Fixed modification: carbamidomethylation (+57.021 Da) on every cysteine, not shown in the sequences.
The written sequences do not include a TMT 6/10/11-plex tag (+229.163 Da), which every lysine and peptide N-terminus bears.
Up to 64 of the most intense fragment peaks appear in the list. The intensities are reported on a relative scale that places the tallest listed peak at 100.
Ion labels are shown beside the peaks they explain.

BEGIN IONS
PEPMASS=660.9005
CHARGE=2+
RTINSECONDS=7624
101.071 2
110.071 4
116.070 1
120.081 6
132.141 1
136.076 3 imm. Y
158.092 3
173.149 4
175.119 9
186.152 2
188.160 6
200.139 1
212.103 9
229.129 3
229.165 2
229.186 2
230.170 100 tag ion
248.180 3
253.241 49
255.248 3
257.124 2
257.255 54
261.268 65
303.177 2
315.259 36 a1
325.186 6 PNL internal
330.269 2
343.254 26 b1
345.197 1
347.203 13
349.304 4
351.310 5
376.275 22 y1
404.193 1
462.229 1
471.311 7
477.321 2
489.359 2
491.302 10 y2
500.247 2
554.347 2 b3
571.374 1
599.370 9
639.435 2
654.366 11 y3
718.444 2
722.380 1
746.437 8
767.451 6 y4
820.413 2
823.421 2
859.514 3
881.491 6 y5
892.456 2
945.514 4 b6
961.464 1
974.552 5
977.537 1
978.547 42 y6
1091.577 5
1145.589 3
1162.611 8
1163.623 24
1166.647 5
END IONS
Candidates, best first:
1) IPNLYDK, probability 98%
Formula: C56[13C]8H103N11[15N]2O16
Monoisotopic mass: 1319.7855 Da
Matched intensity: 43%
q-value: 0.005
Source protein: Proto-oncogene C-crk (MGAL_10B014423, A0A8B6EKI7)
Position in protein: 207-213
Species: Mytilus galloprovincialis
Stretches of unproven order: none
Looks chimeric with: IQQFIDTAR [z=2] - 175.119 [y1], 347.203 [y3], 462.229 [y4], 471.311 [b2], 599.370 [b3], 722.380 [y6], 746.437 [b4], 974.552 [b6]

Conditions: The sample comes from Mytilus galloprovincialis. Experimental condition: run type: fraction series; material: gills; mixed conditions: control, solvent control (acetone) and TDCPP 10 µg/L at 7 and 28 days; extract: high pH reversed-phase peptide fraction; fraction: fraction 6. Proteins were cut into peptides with trypsin. Source instrument: LTQ Orbitrap Elite.